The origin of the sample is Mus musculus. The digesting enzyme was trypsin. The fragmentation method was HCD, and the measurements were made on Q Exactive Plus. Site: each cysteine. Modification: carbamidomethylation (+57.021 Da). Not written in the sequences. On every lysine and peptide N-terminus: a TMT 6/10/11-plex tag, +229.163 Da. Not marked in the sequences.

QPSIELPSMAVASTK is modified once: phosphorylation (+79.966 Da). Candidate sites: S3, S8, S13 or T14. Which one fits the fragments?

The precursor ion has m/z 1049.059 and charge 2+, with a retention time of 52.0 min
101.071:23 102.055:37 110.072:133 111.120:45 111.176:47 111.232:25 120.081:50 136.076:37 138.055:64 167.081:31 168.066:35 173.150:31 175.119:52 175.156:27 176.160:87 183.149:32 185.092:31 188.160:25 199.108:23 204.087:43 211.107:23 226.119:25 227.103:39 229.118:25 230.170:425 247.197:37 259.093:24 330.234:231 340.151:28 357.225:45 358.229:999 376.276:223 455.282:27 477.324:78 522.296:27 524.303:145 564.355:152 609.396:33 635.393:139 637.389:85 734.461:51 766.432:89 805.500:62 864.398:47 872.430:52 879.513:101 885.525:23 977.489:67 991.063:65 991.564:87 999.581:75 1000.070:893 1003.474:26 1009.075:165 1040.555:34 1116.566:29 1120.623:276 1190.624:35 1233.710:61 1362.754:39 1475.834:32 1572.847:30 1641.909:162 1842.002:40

When tested against b6 at 977.489, y9 at 1120.623 and y10 at 1233.710, the placement at S3 holds and the placement at S8 does not. ion(s): y3 at 564.355, y4 at 635.393 and y9 at 1120.623 | fits: S3 | does not fit: S13. Placement on S3 fits y3 at 564.355, y4 at 635.393 and y9 at 1120.623; placement on T14 does not. The modification is on S3: QPS[Phospho]IELPSMAVASTK.

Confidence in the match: 0.99
Peak annotations: [(101.071, "imm(Q)"), (102.055, "imm(E)"), (167.081, "PS-H2O internal"), (185.092, "PS internal"), (230.170, "intact tag"), (330.234, "a1"), (358.229, "b1"), (376.276, "y1"), (455.282, "b2"), (477.324, "y2"), (524.303, "b3-H3PO4"), (564.355, "y3"), (635.393, "y4"), (637.389, "b4-H3PO4"), (734.461, "y5"), (766.432, "b5-H3PO4"), (805.500, "y6"), (879.513, "b6-H3PO4"), (977.489, "b6"), (1000.070, "p-H3PO4^2+"), (1120.623, "y9"), (1233.710, "y10"), (1362.754, "y11"), (1475.834, "y12"), (1641.909, "y14-H3PO4")]